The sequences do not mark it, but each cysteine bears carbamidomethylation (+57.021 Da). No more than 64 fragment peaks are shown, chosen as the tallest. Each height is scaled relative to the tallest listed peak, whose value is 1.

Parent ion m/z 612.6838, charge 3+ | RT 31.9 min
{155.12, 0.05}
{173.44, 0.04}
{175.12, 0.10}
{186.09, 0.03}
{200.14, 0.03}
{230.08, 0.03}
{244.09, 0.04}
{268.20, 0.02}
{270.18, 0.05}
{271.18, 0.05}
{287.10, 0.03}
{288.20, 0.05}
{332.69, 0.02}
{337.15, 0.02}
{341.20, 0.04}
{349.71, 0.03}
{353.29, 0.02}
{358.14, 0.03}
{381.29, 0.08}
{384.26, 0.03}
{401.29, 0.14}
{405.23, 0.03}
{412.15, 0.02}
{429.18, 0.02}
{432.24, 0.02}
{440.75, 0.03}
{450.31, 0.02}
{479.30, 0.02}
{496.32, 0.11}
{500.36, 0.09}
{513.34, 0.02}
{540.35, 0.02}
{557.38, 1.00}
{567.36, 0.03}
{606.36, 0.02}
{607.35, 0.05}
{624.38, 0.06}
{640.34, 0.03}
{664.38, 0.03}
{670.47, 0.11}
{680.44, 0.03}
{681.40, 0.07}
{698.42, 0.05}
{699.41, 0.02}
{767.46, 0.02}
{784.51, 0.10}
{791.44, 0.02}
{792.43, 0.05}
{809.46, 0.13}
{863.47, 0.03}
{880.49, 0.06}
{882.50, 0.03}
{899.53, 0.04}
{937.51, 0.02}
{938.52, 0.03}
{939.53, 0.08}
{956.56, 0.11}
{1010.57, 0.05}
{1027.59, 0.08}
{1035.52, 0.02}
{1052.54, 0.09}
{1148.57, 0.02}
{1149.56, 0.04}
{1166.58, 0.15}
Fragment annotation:
b(1): 155.12
y(1): 175.12
internal-QG: 186.09
internal-DN: 230.08
internal-DQ: 244.09
b(2): 268.20
internal-IGV: 270.18
y(2)-NH3: 271.18
internal-GDN: 287.10
y(2): 288.20
b(6)-NH3++: 332.69
b(6)++: 341.20
a(3): 353.29
internal-AGDN: 358.14
b(3): 381.29
y(3)-NH3: 384.26
y(3): 401.29
b(7)++: 405.23
b(8)-NH3++: 432.24
b(8)++: 440.75
b(4)-NH3: 479.30
b(4): 496.32
y(4): 500.36
y(5)-NH3: 540.35
y(5): 557.38
b(5)-H2O: 606.36
b(5)-NH3: 607.35
b(5): 624.38
b(12)++: 640.34
b(6)-NH3: 664.38
y(6): 670.47
b(6): 681.40
y(7): 784.51
b(7)-H2O: 791.44
b(7)-NH3: 792.43
b(7): 809.46
b(8)-NH3: 863.47
b(8): 880.49
y(8)-NH3: 882.50
y(8): 899.53
b(9): 937.51
b(9) M+1: 938.52
y(9)-NH3: 939.53
y(9): 956.56
y(10)-NH3: 1010.57
y(10): 1027.59
b(10)-NH3: 1035.52
b(10): 1052.54
b(11)-H2O: 1148.57
b(11)-NH3: 1149.56
b(11): 1166.58
Hits:
#1 (+26)-KLLDQGQAGDNIGVLLR, 90%
Mods: an acetaldehyde adduct on the N-terminus | Monoisotopic mass: 1835.0265 Da | Precursor error: +1.7 ppm | Intensity explained: 91% | Backbone bonds with an ion: 16 of 16 | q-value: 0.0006 | Protein: Elongation factor Tu (tuf, Q8R603) | Organism: Fusobacterium nucleatum | Measured neutral mass: 1835.030 Da

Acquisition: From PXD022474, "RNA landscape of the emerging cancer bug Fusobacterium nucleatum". The biological material was derived from Fusobacterium nucleatum subsp. nucleatum ATCC 23726. Enzyme: trypsin. Instrument = Orbitrap Fusion; fragmentation = HCD.